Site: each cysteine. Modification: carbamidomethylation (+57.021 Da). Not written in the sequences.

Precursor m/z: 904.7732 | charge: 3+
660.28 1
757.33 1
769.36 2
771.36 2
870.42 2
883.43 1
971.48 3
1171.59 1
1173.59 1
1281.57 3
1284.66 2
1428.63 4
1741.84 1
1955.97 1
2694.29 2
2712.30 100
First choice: M(ox)KQDIHPDYHFITVTLTDGSSYK, fairly high, 90%
Chemical formula: C121H182N30O39S
Theoretical neutral mass: 2711.2901 Da
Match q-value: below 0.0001
Measured neutral mass: 2711.298 Da
Interpreted peaks:
prec: 2712.30
b(11): 1428.63
y(9): 971.48
b(10): 1281.57
b(12)++: 771.36
b(6): 769.36
y(12): 1284.66
y(8): 870.42
y(11): 1171.59
y(7): 757.33
b(16): 1955.97
b(14): 1741.84
prec-CH4SO+++: 883.43

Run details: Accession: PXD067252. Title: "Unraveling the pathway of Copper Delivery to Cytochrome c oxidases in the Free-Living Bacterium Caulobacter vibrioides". Taxon: Caulobacter vibrioides NA1000. Recorded for this sample: strain: NA1000; material: whole cells. The protease used was trypsin. Mass spectrometer used: timsTOF Pro.